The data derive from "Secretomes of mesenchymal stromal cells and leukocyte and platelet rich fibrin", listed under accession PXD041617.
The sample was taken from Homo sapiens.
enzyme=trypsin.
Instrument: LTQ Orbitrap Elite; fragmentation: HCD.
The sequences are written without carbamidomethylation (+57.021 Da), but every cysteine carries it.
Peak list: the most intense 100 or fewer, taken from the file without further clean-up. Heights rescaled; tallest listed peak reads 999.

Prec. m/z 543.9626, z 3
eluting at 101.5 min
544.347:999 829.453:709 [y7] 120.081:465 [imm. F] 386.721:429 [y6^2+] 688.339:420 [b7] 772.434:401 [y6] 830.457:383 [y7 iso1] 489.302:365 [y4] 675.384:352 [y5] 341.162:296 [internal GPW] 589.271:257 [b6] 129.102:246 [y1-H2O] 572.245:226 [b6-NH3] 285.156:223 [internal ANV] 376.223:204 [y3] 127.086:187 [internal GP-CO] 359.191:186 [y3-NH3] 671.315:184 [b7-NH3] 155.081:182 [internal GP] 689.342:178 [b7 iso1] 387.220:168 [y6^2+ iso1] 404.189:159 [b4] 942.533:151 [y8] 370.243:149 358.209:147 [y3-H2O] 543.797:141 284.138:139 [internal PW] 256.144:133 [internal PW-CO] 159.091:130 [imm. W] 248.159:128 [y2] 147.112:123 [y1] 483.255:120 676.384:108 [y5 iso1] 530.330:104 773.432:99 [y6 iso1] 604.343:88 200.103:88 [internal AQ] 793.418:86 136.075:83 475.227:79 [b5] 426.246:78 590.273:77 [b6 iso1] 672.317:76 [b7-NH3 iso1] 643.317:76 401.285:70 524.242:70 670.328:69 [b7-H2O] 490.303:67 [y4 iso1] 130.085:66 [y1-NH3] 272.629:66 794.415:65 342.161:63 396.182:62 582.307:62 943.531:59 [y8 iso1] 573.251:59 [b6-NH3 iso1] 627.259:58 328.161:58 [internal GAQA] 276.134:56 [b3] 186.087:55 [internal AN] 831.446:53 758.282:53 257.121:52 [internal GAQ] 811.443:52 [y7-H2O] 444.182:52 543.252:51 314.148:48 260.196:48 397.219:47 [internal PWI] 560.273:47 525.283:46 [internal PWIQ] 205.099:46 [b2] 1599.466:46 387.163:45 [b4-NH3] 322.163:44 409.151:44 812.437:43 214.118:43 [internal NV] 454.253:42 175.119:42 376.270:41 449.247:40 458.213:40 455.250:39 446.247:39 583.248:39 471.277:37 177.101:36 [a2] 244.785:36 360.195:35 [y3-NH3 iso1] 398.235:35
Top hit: FGAQANVIGPWIQTK
Confidence: very strong
Close rivals: nothing close
Formula: C76H116N20O20
Theoretical neutral mass: 1628.8675 Da
Share of listed intensity explained: 72%
Cleavages seen: 13 of 14
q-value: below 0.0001
Neutral mass: 1628.866 Da